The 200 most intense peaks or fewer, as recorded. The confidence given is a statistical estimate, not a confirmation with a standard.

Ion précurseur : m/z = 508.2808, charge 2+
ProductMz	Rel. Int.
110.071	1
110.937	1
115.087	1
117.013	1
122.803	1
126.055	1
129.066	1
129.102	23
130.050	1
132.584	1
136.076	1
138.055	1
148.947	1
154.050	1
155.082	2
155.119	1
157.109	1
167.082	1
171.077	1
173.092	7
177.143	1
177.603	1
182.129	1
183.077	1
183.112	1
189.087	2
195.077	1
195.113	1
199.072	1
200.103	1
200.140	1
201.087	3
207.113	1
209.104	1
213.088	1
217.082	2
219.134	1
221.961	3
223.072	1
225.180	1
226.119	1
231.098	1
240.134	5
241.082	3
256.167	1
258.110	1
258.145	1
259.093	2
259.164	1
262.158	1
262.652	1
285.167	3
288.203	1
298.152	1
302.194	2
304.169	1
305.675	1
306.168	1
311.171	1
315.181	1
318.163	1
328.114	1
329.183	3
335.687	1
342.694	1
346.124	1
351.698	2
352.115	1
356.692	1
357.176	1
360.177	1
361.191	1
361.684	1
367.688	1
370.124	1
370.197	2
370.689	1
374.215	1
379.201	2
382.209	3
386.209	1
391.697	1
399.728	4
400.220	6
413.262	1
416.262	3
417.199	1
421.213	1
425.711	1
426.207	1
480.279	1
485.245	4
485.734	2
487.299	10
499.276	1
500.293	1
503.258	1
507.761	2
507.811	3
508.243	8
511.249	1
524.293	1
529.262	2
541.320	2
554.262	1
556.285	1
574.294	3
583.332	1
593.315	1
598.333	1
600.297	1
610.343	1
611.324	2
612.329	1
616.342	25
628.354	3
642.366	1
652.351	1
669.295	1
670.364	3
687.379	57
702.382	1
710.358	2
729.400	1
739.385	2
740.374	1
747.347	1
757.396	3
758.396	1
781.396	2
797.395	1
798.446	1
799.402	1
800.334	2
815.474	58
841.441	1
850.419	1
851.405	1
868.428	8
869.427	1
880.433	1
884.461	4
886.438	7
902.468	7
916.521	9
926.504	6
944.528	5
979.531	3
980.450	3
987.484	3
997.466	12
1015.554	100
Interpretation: AEKAEAQRL - 0.99
Mods: none | Monoisotopic mass: 1014.5458 Da | Mass error: +1.2 ppm | Intensity explained: 61% | Measured neutral mass: 1014.547 Da | Order taken from the database: A1-E2
Fragment ions:
mz,ion
288.203,y2
416.262,y3
487.299,y4
616.342,y5
687.379,y6
815.474,y7
201.087,b2
329.183,b3
400.220,b4
529.262,b5
600.297,b6
884.461,b8
598.333,y5-H2O
798.446,y7-NH3
399.728,y7-NH3^2+
926.504,y8-H2O
183.077,b2-H2O
311.171,b3-H2O
382.209,b4-H2O
511.249,b5-H2O
173.092,a2
499.276,p-H2O^2+
1015.554,p
200.103,AQ internal
200.140,KA internal
240.134,EK-H2O internal
258.145,EK internal
285.167,QR internal
485.245,EAQR internal

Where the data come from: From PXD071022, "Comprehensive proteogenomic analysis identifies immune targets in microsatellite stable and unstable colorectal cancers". The sample comes from Homo sapiens. Sample conditions: material: primary tumor tissue (large intestine); clinical group: colorectal adenocarcinoma; extract: HLA class I peptides (W6/32 immunoprecipitation). Keep in mind that nobody digested this sample with a protease before measuring it. Recorded on Orbitrap Ascend.